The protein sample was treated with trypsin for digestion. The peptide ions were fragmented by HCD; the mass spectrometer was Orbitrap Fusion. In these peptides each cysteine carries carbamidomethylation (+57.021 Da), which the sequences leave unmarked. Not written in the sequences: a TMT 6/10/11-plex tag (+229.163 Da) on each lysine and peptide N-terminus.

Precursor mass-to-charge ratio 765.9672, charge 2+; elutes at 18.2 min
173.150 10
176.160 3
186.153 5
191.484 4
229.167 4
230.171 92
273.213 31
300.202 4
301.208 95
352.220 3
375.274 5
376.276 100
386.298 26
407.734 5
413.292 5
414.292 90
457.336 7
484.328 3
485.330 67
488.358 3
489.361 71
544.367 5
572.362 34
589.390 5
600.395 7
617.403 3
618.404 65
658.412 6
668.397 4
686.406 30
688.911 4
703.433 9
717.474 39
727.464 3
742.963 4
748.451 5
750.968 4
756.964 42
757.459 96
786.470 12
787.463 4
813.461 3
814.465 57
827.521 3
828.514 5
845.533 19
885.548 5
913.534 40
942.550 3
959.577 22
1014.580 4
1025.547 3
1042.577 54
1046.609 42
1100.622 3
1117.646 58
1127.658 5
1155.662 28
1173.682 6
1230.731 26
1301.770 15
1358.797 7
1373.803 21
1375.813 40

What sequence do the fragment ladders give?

The 2+ precursor ion, m/z 765.9672, has neutral mass 1529.920 Da.

y series, C-terminal end first, starting from the mass of water plus a proton (19.018):
y1 376.276: +357.258 = K(+229.16)
y2 489.361: +113.085 = L/I
y3 618.404: +129.043 = E
y4 717.474: +99.070 = V
y5 845.533: +128.059 = Q
y6 959.577: +114.044 = N
y7 1046.609: +87.032 = S
y8 1117.646: +71.037 = A
y9 1230.731: +113.085 = L/I
Going from the last y ion to the whole peptide (MH+): 300.20 = A with the terminal +229.16

b series read N-terminus first; origin at a proton (1.007):
b1 301.208: +300.201 = A with the terminal +229.16
b2 414.292: +113.084 = L/I
b3 485.330: +71.038 = A
b4 572.362: +87.032 = S
b5 686.406: +114.044 = N
b6 814.465: +128.059 = Q
b7 913.534: +99.069 = V
b8 1042.577: +129.043 = E
b9 1155.662: +113.085 = L/I
Beyond the last b ion, up to the whole peptide (MH+, less water): 357.25 = K(+229.16)

The peptide that matches is AIASNQVEIK, with a calculated mass of 1529.918 Da. The steps do not tell L from I, so the letters chosen there are not shown by the ladders.

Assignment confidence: very high
Marked peaks:
230.171: cleaved tag
273.213: a_1
301.208: b_1
376.276: y_1
386.298: a_2
414.292: b_2
457.336: a_3
485.330: b_3
489.361: y_2
544.367: a_4
572.362: b_4
600.395: y_3-18
618.404: y_3
658.412: a_5
668.397: b_5-18
686.406: b_5
717.474: y_4
756.964: precursor-18^2
757.459: precursor-17^2
786.470: a_6
814.465: b_6
827.521: y_5-18
845.533: y_5
913.534: b_7
942.550: y_6-17
959.577: y_6
1014.580: a_8
1025.547: b_8-17
1042.577: b_8
1046.609: y_7
1100.622: y_8-17
1117.646: y_8
1155.662: b_9
1230.731: y_9